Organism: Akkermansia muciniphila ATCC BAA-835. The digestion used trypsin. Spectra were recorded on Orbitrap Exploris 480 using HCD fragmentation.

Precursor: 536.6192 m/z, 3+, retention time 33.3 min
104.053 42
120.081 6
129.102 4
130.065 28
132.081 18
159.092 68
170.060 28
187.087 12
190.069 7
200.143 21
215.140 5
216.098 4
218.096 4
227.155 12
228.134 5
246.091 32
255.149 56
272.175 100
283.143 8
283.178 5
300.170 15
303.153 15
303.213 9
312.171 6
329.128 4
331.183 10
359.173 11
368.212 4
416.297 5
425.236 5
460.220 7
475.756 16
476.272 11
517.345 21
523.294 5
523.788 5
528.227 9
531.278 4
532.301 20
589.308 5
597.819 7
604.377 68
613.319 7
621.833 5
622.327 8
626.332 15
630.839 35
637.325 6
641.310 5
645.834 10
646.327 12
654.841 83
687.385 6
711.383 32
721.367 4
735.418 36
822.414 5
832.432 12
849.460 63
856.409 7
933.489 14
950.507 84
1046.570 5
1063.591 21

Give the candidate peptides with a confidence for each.
WLGGMLTNMSTIRK
Probability correct: 0.99
Close rivals: none close

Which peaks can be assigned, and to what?
mz,ion
104.053,imm. M
129.102,y1-18
159.092,imm. W
215.140,internal-LT
216.098,internal-TN
218.096,internal-NM-28
228.134,internal-LGG
246.091,internal-NM
272.175,a2
300.170,b2
303.213,y2
359.173,internal-LGGM
368.212,y6(2+)
416.297,y3
425.236,y7(2+)
460.220,internal-MLTN
475.756,y8(2+)
517.345,y4
523.294,y9-18(2+)
523.788,y9-17(2+)
532.301,y9(2+)
589.308,y10-17(2+)
597.819,y10(2+)
604.377,y5
626.332,y11(2+)
645.834,y12-18(2+)
646.327,y12-17(2+)
654.841,y12(2+)
711.383,y13(2+)
735.418,y6
832.432,y7-17
849.460,y7
856.409,b8-17
933.489,y8-17
950.507,y8
1046.570,y9-17
1063.591,y9

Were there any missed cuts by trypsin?
n = 1; after R13.

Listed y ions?
y2, y3, y4, y5, y6, y7, y8, y9, y10, y11, y12 and y13.

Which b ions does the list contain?
b2.